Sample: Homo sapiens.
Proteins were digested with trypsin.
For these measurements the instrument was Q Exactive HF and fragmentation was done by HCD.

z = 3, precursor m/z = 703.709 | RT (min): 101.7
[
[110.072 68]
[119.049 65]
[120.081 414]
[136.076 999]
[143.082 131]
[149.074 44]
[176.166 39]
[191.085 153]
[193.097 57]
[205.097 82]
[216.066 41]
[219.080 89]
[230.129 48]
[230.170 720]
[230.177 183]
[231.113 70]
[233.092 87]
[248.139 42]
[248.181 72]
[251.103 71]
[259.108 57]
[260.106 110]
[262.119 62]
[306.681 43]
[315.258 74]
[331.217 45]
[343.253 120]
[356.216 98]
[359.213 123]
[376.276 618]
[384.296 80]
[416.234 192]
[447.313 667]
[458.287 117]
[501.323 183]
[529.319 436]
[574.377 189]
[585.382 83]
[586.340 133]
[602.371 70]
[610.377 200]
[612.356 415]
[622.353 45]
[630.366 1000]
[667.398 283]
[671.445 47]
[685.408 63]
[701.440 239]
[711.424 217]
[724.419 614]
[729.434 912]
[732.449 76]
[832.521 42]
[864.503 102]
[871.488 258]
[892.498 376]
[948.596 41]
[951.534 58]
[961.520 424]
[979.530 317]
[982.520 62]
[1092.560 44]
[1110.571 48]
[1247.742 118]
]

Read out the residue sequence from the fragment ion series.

The precursor appears at m/z 703.709 with charge 3+; its neutral mass is 2108.105 Da.

From the C-terminus, the y series, with water plus one proton (19.018) as its origin:
y1 376.276: +357.258 = K(+229.16)
y2 447.313: +71.037 = A
y3 610.377: +163.064 = Y
y4 667.398: +57.021 = G
y5 724.419: +57.021 = G
y6 871.488: +147.069 = F
From the last y ion up to MH+: 1237.62 = a gap, left open

Start at 1.007 (a proton) and follow the b series from the N-terminus:
b1 359.213: +358.206 = E with the terminal +229.16
b2 416.234: +57.021 = G
b3 529.319: +113.085 = L/I
b4 630.366: +101.047 = T
b5 729.434: +99.068 = V
b6 892.498: +163.064 = Y
b7 979.530: +87.032 = S
b8 1110.571: +131.041 = M

Given the precursor mass, the b ion at 1110.571 and the y ion at 871.488 break bonds that are 128.06 apart: Q

The matched sequence, (+229.16)-EGITVYSMQFGGYAK(+229.16), has a theoretical mass of 2108.102 Da. The masses do not tell L from I, so that choice is not read from the ladders.

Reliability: 0.99
Labelled peaks: 120.081 imm F, 136.076 imm Y, 191.085 SM-CO internal, 205.097 FG internal, 219.080 SM internal, 230.170 whole tag, 233.092 YS-H2O internal, 251.103 YS internal, 260.106 MQ internal, 262.119 FGG internal, 331.217 a1, 359.213 b1, 376.276 y1, 416.234 b2, 447.313 y2, 501.323 a3, 529.319 b3, 602.371 a4, 610.377 y3, 612.356 b4-H2O, 630.366 b4, 667.398 y4, 701.440 a5, 711.424 b5-H2O, 724.419 y5, 729.434 b5, 864.503 a6, 871.488 y6, 892.498 b6, 951.534 a7, 961.520 b7-H2O, 979.530 b7, 982.520 y7-NH3, 1092.560 b8-H2O, 1110.571 b8